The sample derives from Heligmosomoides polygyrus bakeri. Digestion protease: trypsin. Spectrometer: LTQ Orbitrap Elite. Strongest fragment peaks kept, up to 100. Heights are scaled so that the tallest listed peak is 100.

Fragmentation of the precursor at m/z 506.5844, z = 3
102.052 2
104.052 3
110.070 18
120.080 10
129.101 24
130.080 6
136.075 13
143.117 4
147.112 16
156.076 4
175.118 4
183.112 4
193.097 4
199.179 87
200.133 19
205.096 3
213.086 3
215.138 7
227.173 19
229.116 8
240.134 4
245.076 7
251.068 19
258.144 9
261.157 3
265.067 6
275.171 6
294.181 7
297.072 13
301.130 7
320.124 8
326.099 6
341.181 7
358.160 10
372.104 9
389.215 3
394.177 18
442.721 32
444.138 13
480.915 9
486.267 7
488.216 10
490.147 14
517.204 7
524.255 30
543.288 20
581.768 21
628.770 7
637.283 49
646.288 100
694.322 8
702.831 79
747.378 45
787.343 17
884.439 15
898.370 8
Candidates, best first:
1) IIEDYHGFGPNQK [0.99]
PTMs: none; Calculated mass: 1516.7310 Da; Precursor mass error: +0.2 ppm; Protein match: arginine kinase (HPBE_LOCUS14839, A0A183G114); Species: Heligmosomoides polygyrus
Assigned peaks: y1 at 147.112, y2 at 275.171, y3 at 389.215, y4 at 486.267, y5 at 543.288, y7 at 747.378, y8 at 884.439, y8^2 at 442.721, y9^2 at 524.255, y10^2 at 581.768, y11^2 at 646.288, y12^2 at 702.831, b2 at 227.173, y1-18 at 129.101, y2-17 at 258.144, y11-18^2 at 637.283, y12-17^2 at 694.322, a2 at 199.179, internal GF at 205.096, internal ED at 245.076, internal YH at 301.130, internal IED at 358.160, imm(H) at 110.070, imm(F) at 120.080, imm(Y) at 136.075